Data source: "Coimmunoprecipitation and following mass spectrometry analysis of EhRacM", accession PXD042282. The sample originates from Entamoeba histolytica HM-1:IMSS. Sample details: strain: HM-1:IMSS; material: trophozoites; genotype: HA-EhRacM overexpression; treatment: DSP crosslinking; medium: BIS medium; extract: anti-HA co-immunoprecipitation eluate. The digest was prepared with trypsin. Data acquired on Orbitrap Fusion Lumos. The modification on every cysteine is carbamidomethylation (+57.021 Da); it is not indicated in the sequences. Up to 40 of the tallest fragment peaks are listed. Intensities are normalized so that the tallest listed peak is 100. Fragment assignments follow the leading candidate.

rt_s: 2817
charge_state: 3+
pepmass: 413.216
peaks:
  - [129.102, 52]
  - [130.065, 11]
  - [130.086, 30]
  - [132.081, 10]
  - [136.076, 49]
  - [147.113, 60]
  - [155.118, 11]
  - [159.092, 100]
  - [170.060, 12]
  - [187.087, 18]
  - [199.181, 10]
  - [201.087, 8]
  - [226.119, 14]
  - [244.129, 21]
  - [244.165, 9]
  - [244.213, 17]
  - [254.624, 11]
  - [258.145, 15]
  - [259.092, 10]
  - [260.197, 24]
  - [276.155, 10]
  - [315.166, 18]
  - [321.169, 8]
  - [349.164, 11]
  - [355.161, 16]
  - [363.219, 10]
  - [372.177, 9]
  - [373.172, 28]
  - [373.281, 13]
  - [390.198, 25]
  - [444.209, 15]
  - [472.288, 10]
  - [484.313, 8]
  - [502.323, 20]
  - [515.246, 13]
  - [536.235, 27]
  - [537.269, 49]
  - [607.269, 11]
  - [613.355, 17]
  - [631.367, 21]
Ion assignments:
y1-H2O	129.10
y1-NH3	130.09
Imm-Y	136.08
y1	147.11
b3++	187.09
internal AE	201.09
b2-H2O	226.12
b2	244.13
internal KE	258.15
internal EE	259.09
y2	260.20
b3-H2O	355.16
internal EEL	372.18
b3	373.17
y3	373.28
y4-H2O	484.31
y4	502.32
b4	536.24
b5	607.27
y5-H2O	613.36
y5	631.37
Peptide: DKEYAEELIK (99%)
Calculated monoisotopic mass: 1236.6238 Da
Share of listed intensity explained: 57%
Cleavages seen: 8 of 9
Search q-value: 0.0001